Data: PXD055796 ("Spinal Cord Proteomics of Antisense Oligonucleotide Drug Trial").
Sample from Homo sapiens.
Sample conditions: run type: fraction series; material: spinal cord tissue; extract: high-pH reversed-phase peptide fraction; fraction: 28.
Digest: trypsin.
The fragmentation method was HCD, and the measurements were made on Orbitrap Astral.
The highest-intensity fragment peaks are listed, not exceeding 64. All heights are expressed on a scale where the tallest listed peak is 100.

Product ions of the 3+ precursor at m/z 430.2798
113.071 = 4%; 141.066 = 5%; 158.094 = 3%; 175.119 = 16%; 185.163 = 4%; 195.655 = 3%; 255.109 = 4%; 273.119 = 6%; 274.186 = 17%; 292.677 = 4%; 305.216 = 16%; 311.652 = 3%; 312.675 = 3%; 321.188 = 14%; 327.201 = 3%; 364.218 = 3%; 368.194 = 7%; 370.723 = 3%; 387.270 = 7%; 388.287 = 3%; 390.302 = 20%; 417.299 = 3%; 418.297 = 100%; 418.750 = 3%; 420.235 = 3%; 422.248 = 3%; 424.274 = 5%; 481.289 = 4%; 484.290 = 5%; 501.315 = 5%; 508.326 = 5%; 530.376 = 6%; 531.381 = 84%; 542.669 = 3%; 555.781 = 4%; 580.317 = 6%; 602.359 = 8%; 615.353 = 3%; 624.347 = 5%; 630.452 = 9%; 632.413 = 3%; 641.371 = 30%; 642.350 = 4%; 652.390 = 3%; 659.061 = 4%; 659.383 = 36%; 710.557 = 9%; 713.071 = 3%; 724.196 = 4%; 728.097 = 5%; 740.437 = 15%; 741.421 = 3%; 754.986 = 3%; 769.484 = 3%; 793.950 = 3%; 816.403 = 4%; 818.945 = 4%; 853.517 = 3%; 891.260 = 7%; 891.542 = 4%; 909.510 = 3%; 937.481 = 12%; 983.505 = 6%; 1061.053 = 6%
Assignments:
| m/z | ion |
|---|---|
| 418.297 | b1+ |
| 531.381 | b2+ |
| 659.383 | y6+ |
| 641.371 | y6-H2O+ |
| 390.302 | a1+ |
| 274.186 | y2+ |
| 305.216 | tag ion |
| 175.119 | y1+ |
| 740.437 | y7-H2O+ |
| 321.188 | y6-H2O++ |
| 630.452 | b3+ |
| 602.359 | y5+ |
| 387.270 | y3+ |
| 273.119 | int(GTN) |
| 501.315 | y4+ |
| 424.274 | precursor-H2O+++ |
| 484.290 | y4-NH3+ |
| 642.350 | y6-NH3+ |
| 292.677 | y5-H2O++ |
| 255.109 | int(GTN-H2O) |
| 741.421 | y7-NH3+ |
| 158.094 | y1-NH3+ |
| 327.201 | int(NLV) |
| 853.517 | y8-H2O+ |
| 370.723 | y7-H2O++ |
Candidates:
  [TMTpro]-ILVGTNLVR (confidence 0.99)
Calculated mass: 1287.8199 Da
Error: -1.8 ppm
Intensity explained: 71%
Bonds covered: 8 of 8
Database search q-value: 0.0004
Protein match: Vacuolar protein sorting-associated protein 35 (VPS35, Q96QK1)
Location: 218-226
Taxon: Homo sapiens
Precursor neutral mass: 1287.818 Da